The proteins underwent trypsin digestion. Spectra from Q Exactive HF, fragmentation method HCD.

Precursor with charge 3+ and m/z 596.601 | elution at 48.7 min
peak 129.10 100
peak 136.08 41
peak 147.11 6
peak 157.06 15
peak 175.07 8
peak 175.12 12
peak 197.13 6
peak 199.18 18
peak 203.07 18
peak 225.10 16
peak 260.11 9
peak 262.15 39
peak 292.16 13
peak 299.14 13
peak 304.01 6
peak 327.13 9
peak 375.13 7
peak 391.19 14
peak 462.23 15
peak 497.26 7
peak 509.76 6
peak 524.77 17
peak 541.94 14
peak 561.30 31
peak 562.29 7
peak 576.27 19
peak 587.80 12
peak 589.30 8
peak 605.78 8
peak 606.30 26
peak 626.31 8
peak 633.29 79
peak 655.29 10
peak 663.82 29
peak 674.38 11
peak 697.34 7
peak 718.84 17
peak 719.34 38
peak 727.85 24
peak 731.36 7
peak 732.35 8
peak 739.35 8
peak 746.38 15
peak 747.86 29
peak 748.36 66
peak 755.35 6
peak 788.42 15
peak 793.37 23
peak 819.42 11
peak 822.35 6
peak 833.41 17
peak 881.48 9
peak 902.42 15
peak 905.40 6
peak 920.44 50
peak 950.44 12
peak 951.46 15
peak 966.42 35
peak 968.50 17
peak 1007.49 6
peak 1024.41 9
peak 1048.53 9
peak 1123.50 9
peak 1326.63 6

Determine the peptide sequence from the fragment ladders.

Precursor record: m/z 596.601 | charge 3+ | neutral mass 1786.781 Da.

Reading the y ions from the C-terminus, with water plus a proton (19.018) as the start:
y1 175.12: +156.10 = R
y2 262.15: +87.03 = S
y3 391.19: +129.04 = E
y4 462.23: +71.04 = A
y5 576.27: +114.04 = N
y6 633.29: +57.02 = G
y7 746.38: +113.09 = L/I
y8 833.41: +87.03 = S
y9 920.44: +87.03 = S
y10 1048.53: +128.09 = K
y12 1326.63: +278.10 = perhaps D + Y, or F + M (order unknown)
Taking the last y ion from MH+ leaves 461.16 = a gap (residues unknown)

That gives <461.16><278.10>KSSLGNAESR; these steps do not settle the rest. Any L could be I.

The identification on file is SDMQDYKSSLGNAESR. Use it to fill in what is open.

461.16 Da is SDMQ, whose residues add up to 461.158.
278.10 Da is DY, whose residues add up to 278.090.
Calculated mass 1786.779 Da; observed 1786.781 Da.

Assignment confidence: confident, 99%
Explained peaks: 136.08 is immonium Y, 175.07 is a2, 175.12 is y1, 203.07 is b2, 260.11 is MQ internal, 262.15 is y2, 292.16 is YK internal, 391.19 is y3, 462.23 is y4, 524.77 is y10²⁺, 576.27 is y5, 606.30 is y11²⁺, 633.29 is y6, 663.82 is y12²⁺, 718.84 is y13-H2O²⁺, 719.34 is y13-NH3²⁺, 727.85 is y13²⁺, 746.38 is y7, 793.37 is y14²⁺, 833.41 is y8, 902.42 is y9-H2O, 920.44 is y9, 1024.41 is b9-H2O, 1048.53 is y10, 1326.63 is y12